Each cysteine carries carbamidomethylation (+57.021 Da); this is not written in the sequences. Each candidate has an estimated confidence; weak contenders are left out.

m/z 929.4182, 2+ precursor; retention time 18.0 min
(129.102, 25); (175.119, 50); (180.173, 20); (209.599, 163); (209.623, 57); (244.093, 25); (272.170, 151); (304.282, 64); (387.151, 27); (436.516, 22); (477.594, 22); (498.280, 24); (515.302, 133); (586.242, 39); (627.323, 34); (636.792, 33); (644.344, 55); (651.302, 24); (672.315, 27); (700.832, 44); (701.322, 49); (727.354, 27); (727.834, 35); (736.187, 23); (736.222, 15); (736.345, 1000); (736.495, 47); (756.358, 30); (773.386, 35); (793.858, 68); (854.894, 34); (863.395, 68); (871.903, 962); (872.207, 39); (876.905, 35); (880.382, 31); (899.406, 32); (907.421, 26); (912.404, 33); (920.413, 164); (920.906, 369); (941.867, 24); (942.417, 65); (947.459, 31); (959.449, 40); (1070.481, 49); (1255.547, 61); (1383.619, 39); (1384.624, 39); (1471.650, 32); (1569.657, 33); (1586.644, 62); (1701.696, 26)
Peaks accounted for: 175.119 y1 +R; 272.170 y2 +P; 515.302 y4 +SR; 644.344 y5 +E; 773.386 y6 +E; 959.449 y8 +GE; 636.792 y11^2 +GQQ; 672.315 y12^2 +A; 700.832 y13^2 +G; 736.345 y14^2 +A; 793.858 y15^2 +D; 871.903 y17^2 +GV; 387.151 b4; 586.242 b7 +AGA; 498.280 y4-NH3; 627.323 y5-NH3; 756.358 y6-NH3; 942.417 y8-NH3; 1070.481 y9-NH3; 1383.619 y13-NH3; 727.834 y14-NH3^2; 863.395 y17-NH3^2; 920.413 p-H2O^2; 920.906 p-NH3^2; 244.093 int. DAG; 1384.624 y13-NH3 isotope
Potential peptides: {"DGVDAGAGQQGEEESRPR": 0.99}
Modifications: none | Share of listed intensity explained: 77% | Bonds covered: 12 of 17 | Protein: C3H1-type domain-containing protein (TGGT1_247450, S7V119) | Position in protein: 1162-1179 | Species: Toxoplasma gondii | Observed mass: 1856.822 Da | Order not fixed by the main ion series: G2-V3, G8-Q10, G11-E12, S15-R16

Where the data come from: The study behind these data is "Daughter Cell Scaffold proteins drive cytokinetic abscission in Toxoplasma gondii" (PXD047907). Sample: Toxoplasma gondii GT1. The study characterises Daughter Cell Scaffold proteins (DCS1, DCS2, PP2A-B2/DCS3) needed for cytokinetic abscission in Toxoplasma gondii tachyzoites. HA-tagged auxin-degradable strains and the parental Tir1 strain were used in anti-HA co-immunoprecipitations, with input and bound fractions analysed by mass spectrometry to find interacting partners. Recorded for this sample: material: tachyzoites. Protein cleavage by trypsin. Analysis was carried out on Q Exactive.